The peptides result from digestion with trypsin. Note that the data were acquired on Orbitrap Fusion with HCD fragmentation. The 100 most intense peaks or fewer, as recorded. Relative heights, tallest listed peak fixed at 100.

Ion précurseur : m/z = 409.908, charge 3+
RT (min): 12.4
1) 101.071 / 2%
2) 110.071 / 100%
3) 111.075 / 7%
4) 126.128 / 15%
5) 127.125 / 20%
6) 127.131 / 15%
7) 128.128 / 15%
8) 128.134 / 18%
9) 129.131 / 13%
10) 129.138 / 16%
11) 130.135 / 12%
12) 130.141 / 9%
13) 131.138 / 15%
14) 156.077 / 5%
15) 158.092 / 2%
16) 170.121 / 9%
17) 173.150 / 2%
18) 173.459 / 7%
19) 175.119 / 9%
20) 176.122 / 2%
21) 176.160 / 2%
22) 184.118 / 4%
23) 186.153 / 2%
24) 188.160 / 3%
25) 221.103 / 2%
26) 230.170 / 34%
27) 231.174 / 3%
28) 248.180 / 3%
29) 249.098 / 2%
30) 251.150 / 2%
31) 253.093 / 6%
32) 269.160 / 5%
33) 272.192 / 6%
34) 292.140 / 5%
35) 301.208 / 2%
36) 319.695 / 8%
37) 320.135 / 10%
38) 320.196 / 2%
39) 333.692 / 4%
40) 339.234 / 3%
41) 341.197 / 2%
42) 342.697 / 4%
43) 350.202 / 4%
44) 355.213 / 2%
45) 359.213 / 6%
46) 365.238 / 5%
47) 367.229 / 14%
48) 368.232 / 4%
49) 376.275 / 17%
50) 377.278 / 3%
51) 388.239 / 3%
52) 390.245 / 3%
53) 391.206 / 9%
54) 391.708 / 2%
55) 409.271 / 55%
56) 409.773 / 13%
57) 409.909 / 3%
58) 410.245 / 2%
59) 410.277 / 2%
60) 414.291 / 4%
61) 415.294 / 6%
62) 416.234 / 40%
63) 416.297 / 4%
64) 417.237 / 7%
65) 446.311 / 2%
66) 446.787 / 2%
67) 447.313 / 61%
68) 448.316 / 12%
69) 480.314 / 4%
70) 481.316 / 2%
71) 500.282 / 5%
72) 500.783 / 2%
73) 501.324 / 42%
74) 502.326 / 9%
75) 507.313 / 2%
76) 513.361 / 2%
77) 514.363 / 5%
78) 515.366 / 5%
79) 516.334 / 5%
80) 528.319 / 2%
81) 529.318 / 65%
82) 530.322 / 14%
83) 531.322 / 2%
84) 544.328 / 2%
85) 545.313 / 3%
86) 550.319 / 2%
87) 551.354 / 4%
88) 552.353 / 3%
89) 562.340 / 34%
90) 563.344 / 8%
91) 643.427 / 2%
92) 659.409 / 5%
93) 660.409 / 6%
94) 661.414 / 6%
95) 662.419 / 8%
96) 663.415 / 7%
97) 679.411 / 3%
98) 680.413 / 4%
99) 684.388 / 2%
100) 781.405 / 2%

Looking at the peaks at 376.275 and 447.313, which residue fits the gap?
The match is alanine (A): gap 71.038, residue mass 71.037.

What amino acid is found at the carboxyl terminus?
K, that is, lysine.

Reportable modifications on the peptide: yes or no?
Yes, record a TMT 6/10/11-plex tag on the N-terminus and a TMT 6/10/11-plex tag on K7.

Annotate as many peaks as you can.
- y1 +K(tmt), 376.275
- y2 +A, 447.313
- y3 +D, 562.340
- y4^2 +H, 350.202
- b1 +(tmt)-A, 301.208
- b3 +EV, 529.318
- b4^2 +H, 333.692
- b5 +D, 781.405
- b5^2, 391.206
- y3-H2O, 544.328
- y3-NH3, 545.313
- y4-H2O^2, 341.197
- a3, 501.324
- p^3, 409.909
- internal-HD, 253.093
- imm. H, 110.071
- intact tag, 230.170
- reporter ion, 126.128
- reporter ion, 127.125
- reporter ion, 127.131
- reporter ion, 128.128
- reporter ion, 128.134
- reporter ion, 129.131
- reporter ion, 129.138
- reporter ion, 130.135
- reporter ion, 130.141
- reporter ion, 131.138
- imm. H iso1, 111.075
- intact tag iso1, 231.174
- y1 iso1, 377.278
- b5^2 iso1, 391.708
- p^3 iso1, 410.245
- y2 iso1, 448.316
- a3 iso1, 502.326
- b3 iso1, 530.322
- b3 iso2, 531.322
- y3 iso1, 563.344

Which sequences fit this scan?
(tmt)-AEVHDAK(tmt) (confidence 0.95)

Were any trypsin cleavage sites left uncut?
It has none.